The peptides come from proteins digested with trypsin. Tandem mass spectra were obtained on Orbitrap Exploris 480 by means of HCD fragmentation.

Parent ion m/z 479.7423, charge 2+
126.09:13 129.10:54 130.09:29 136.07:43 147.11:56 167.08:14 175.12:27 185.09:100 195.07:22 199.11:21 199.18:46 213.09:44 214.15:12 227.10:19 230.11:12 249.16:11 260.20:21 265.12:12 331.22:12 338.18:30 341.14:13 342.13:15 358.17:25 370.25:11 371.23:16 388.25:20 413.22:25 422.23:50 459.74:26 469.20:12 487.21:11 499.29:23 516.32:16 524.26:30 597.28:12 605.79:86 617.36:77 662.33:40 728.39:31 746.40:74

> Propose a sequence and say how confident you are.
DPETQQIK
Assignment confidence: 99%

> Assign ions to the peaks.
* 147.11 = y1
* 260.20 = y2
* 388.25 = y3
* 617.36 = y5
* 746.40 = y6
* 422.23 = y7^2
* 213.09 = b2
* 342.13 = b3
* 129.10 = y1-H2O
* 130.09 = y1-NH3
* 371.23 = y3-NH3
* 499.29 = y4-NH3
* 728.39 = y6-H2O
* 413.22 = y7-H2O^2
* 195.07 = b2-H2O
* 185.09 = a2
* 199.11 = internal PE-CO
* 227.10 = internal PE
* 230.11 = internal TQ
* 358.17 = internal TQQ
* 487.21 = internal ETQQ

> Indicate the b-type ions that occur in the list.
b2 and b3.

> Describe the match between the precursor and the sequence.
The mass error is -7.0 ppm, as the calculated m/z is 479.7456.

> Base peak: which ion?
The signal at m/z 185.09 corresponds to a2, namely the first 2 residues (DP), charge 1+, minus CO.